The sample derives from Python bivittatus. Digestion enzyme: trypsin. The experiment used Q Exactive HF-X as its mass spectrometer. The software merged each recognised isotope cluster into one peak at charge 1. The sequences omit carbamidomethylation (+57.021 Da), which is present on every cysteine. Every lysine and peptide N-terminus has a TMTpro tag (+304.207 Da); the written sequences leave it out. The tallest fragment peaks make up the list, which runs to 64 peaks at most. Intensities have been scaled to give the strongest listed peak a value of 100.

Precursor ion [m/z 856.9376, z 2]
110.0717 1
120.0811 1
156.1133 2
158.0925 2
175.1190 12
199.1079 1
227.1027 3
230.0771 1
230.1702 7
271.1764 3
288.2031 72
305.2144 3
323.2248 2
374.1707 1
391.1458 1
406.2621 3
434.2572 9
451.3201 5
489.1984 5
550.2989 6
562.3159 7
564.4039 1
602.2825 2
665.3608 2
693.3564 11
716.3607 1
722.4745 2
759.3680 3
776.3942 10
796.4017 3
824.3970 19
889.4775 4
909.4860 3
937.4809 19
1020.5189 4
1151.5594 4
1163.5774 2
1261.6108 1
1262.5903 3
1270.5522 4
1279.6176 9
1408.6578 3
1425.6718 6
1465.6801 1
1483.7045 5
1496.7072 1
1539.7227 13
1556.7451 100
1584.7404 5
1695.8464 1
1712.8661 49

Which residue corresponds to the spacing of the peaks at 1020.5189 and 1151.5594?
Peak-to-peak difference 131.0405; matches methionine (M), residue mass 131.0405.

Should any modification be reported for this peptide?
No reportable modification.

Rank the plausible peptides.
EQMMLPEFDLR, probability 0.99

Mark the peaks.
120.0811 (imm(F)) | 158.0925 (y1-NH3+) | 175.1190 (y1+) | 199.1079 (int(PE-CO)) | 227.1027 (int(PE)) | 271.1764 (y2-NH3+) | 288.2031 (y2+) | 305.2144 (whole tag) | 374.1707 (int(PEF)) | 391.1458 (int(QMM)) | 406.2621 (a1+) | 434.2572 (b1+) | 489.1984 (int(PEFD)) | 550.2989 (y4+) | 562.3159 (b2+) | 602.2825 (int(PEFDL)) | 665.3608 (a3+) | 693.3564 (b3+) | 759.3680 (y6-NH3+) | 776.3942 (y6+) | 796.4017 (a4+) | 824.3970 (b4+) | 889.4775 (y7+) | 909.4860 (a5+) | 937.4809 (b5+) | 1020.5189 (y8+) | 1151.5594 (y9+) | 1163.5774 (b7+) | 1261.6108 (y10-H2O+) | 1262.5903 (y10-NH3+) | 1279.6176 (y10+) | 1408.6578 (b9-NH3+) | 1425.6718 (b9+) | 1712.8661 (precursor+)

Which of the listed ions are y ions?
y1, y2, y4, y6, y7, y8, y9 and y10.

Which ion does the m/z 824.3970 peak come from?
mz=824.3970; ion=b4+; description=the first 4 residues (EQMM), charge 1+

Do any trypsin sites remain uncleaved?
None.